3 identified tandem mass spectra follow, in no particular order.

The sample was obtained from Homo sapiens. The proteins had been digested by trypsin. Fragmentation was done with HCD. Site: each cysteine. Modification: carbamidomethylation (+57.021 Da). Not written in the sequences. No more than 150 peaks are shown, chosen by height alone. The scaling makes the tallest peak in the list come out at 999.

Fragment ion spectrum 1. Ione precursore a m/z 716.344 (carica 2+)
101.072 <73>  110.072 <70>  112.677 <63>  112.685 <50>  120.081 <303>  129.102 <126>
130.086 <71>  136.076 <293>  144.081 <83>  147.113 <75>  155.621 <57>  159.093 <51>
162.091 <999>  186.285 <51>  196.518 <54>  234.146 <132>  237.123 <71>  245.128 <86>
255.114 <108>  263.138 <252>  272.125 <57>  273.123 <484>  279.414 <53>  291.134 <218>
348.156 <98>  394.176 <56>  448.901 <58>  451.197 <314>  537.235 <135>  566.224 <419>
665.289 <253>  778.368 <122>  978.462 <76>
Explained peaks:
y1 147.113
y2 234.146
y3 394.176
y4 451.197
y5 566.224
y6 665.289
y7 778.368
b2 291.134
y1-H2O 129.102
y1-NH3 130.086
b2-H2O 273.123
b4-H2O 537.235
a1 162.091
a2 263.138
int VDG 272.125
F immonium 120.081
Y immonium 136.076
Candidates, best first:
  (+42.01)-FTYTVLVDGCSK: high, 99%
Protein's organism: Homo sapiens; Measured neutral mass: 1430.673 Da; Order not shown by the fragments: F1-T2, Y3-V5

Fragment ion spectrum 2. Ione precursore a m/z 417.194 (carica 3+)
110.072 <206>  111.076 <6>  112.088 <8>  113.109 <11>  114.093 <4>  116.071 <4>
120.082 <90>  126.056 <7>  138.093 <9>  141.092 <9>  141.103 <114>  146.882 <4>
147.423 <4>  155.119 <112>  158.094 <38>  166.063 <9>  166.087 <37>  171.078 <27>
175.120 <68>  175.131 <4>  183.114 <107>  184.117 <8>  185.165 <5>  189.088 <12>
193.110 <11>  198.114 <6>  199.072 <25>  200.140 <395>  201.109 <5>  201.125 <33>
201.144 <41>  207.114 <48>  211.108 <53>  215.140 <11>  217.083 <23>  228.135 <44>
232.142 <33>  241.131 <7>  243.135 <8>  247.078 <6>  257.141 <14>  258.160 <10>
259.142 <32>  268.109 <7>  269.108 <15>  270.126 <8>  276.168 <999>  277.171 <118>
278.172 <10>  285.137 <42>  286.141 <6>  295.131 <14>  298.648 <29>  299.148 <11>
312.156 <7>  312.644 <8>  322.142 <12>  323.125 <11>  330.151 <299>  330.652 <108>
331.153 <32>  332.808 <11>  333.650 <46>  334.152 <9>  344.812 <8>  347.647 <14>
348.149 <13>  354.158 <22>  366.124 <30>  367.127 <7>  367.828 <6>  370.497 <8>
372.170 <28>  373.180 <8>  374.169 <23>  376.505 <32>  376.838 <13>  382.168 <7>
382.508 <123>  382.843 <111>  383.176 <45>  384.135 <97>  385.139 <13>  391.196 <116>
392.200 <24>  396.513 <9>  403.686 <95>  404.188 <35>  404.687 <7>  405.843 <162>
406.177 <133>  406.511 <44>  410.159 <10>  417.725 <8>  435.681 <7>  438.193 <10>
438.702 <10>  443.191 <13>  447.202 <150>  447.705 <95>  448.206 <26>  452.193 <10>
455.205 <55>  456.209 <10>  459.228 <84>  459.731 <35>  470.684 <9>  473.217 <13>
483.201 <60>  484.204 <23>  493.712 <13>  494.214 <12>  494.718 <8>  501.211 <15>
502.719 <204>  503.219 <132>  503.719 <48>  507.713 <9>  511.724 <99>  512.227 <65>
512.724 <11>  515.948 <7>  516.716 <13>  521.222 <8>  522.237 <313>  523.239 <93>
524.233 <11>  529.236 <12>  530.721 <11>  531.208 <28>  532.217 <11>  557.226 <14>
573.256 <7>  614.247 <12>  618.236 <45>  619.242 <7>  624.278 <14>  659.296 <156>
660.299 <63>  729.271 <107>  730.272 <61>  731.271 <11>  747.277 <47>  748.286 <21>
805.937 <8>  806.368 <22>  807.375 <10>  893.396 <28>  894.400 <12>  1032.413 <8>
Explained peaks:
y1 175.120
y2 276.168
y3 391.196
y4 522.237
y5 659.296
y5++ 330.151
y6 806.368
y6++ 403.686
y7 893.396
y7++ 447.202
y8++ 511.724
b2 228.135
y1-NH3 158.094
y2-H2O 258.160
y2-NH3 259.142
y3-H2O 373.180
y3-NH3 374.169
y7-H2O++ 438.193
y8-H2O++ 502.719
b2-NH3 211.108
a2 200.140
int Q(+0.98)S-CO 189.088
int Q(+0.98)S-H2O 199.072
int IQ(+0.98)-CO 215.140
int Q(+0.98)S 217.083
int IQ(+0.98) 243.135
int MD 247.078
int FH-CO 257.141
int HM 269.108
int FH 285.137
int SFH-H2O 354.158
int SFH 372.170
int HMD 384.135
int Q(+0.98)SFH 501.211
int FHMD 531.208
H immonium 110.072
R-NH3 immonium 112.088
F immonium 120.082
H immonium 13C 111.076
a2 13C 201.144
y2 13C 277.171
y2 13C2 278.172
int FH 13C 286.141
y5++ 13C 330.652
y5++ 13C2 331.153
int HMD 13C 385.139
y3 13C 392.200
y6++ 13C 404.188
y6++ 13C2 404.687
y7++ 13C 447.705
y7++ 13C2 448.206
y8-H2O++ 13C 503.219
y8-H2O++ 13C2 503.719
y8++ 13C 512.227
y4 13C 523.239
y5 13C 660.299
y6 13C 807.375
y7 13C 894.400
Candidates, best first:
  NIQ(+0.98)SFHMDTR: high, 99%
Protein's organism: Homo sapiens; Measured neutral mass: 1248.560 Da; Order not shown by the fragments: N1-I2

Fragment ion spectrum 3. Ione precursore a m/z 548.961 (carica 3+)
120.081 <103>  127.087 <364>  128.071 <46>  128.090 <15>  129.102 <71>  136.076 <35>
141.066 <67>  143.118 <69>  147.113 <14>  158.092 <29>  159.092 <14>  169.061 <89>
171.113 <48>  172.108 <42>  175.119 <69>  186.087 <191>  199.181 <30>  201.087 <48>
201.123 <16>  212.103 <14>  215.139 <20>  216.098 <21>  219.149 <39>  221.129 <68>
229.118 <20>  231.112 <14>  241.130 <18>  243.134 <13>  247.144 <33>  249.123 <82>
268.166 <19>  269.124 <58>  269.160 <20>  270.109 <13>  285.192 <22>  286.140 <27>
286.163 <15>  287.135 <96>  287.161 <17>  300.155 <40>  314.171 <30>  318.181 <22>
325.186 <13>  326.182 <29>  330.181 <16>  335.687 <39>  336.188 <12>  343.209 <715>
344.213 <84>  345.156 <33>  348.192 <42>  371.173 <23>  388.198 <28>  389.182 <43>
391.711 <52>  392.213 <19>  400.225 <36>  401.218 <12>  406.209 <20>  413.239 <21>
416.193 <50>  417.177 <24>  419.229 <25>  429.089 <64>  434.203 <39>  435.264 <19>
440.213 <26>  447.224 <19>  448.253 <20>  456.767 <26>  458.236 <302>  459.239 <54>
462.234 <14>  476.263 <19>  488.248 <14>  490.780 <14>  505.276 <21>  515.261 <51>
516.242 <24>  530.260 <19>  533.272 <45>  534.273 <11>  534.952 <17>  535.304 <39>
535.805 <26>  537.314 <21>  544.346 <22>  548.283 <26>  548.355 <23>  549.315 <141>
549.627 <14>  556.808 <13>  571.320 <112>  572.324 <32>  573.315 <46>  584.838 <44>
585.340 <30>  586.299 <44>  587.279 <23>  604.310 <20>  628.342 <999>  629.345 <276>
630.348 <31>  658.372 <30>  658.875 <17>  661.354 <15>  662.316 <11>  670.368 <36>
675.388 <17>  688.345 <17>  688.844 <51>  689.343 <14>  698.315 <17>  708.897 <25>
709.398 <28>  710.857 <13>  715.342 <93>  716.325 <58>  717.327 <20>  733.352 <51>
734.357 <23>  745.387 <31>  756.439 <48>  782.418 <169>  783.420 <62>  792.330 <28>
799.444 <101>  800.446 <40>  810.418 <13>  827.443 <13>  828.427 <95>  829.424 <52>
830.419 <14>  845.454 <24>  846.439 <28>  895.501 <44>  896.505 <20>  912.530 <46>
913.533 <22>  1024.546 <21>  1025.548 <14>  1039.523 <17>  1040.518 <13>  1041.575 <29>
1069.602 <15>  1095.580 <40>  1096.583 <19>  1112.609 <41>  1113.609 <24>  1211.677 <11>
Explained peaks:
y1 175.119
y3 343.209
y3++ 172.108
y4 458.236
y5 571.320
y5++ 286.163
y6 628.342
y7 799.444
y7++ 400.225
y8 912.530
y8++ 456.767
y9 1041.575
y10 1112.609
y10++ 556.808
y11 1211.677
b2 186.087
b3 287.135
b4 434.203
b5 533.272
b6 604.310
b7 733.352
b8 846.439
y3-NH3 326.182
y7-NH3 782.418
y7-NH3++ 391.711
y8-NH3 895.501
y8-NH3++ 448.253
y9-NH3 1024.546
y10-NH3 1095.580
b2-NH3 169.061
b3-H2O 269.124
b3-NH3 270.109
b4-H2O 416.193
b4-NH3 417.177
b5-H2O 515.261
b5-NH3 516.242
b6-H2O 586.299
b6-NH3 587.279
b7-H2O 715.342
b7-NH3 716.325
b8-H2O 828.427
a2 158.092
a4 406.209
a5 505.276
int VA-CO 143.118
int VA 171.113
int AE 201.087
int LD-CO 201.123
int EL-CO 215.139
int NT 216.098
int FV-CO 219.149
int TF-CO 221.129
int LD 229.118
int TF-H2O 231.112
int EL 243.134
int FV 247.144
int TF 249.123
int LK(+43.01) 285.192
int GLD 286.140
int VAE 300.155
int AEL 314.171
int FVA 318.181
int TFV-H2O 330.181
int TFV 348.192
int VAEL 413.239
int TFVA 419.229
int FVAE 447.224
int NTFV 462.234
F immonium 120.081
y3 13C 344.213
y7-NH3++ 13C 392.213
y4 13C 459.239
b5 13C 534.273
y5 13C 572.324
y6 13C 629.345
y6 13C2 630.348
b7-NH3 13C 717.327
b7 13C 734.357
y7-NH3 13C 783.420
y7 13C 800.446
b8-H2O 13C 829.424
y8-NH3 13C 896.505
y8 13C 913.533
y9-NH3 13C 1025.548
y10-NH3 13C 1096.583
y10 13C 1113.609
Candidates, best first:
  ANTFVAELK(+43.01)GLDPAR: high, 99%
Protein's organism: Homo sapiens; Measured neutral mass: 1643.861 Da; Order not shown by the fragments: A1-N2, P13-A14